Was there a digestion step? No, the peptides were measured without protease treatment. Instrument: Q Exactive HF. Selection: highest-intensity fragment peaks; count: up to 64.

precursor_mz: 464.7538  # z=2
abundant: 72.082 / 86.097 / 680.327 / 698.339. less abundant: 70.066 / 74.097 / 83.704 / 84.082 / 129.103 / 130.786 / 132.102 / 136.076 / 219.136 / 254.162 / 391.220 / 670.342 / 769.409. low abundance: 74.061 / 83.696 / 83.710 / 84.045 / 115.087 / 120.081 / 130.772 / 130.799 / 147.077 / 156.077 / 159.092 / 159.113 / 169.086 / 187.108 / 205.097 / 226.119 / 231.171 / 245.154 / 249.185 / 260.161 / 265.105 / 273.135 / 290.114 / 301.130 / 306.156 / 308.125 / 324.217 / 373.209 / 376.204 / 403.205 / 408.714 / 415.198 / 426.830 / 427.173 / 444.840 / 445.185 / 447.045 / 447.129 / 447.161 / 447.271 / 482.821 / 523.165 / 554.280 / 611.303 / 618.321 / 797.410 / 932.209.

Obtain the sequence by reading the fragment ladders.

Neutral mass 927.493 Da (precursor m/z 464.7538, 2+).

b ions in order from the N-terminus, measured from a proton (1.007):
b2 254.162: +253.155 = a gap that could be P + R
b3 391.220: +137.058 = H
b4 554.280: +163.060 = Y
b5 611.303: +57.023 = G
b6 698.339: +87.036 = S
b7 797.410: +99.071 = V
MH+ minus water minus the last b ion: 113.08 = L/I

So far the sequence reads {253.155}HYGSVL, with masses in place of the unread parts. L is written for L/I.

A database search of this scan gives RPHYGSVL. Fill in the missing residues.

Gap 253.155 -> RP (253.154)
Total: 927.493 Da calculated, 927.493 Da from the precursor.

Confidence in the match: secure, 99%
Annotation: 132.102 is y1 | 231.171 is y2 | 254.162 is b2 | 391.220 is b3 | 554.280 is b4 | 611.303 is b5 | 306.156 is b5 2+ | 698.339 is b6 | 797.410 is b7 | 373.209 is b3-H2O | 680.327 is b6-H2O | 670.342 is a6 | 769.409 is a7 | 159.113 is int. SV-CO | 187.108 is int. SV | 273.135 is int. HY-CO | 290.114 is int. YGS-H2O | 301.130 is int. HY | 308.125 is int. YGS | 445.185 is int. HYGS | 70.066 is P immonium | 72.082 is V immonium | 86.097 is L/I immonium | 136.076 is Y immonium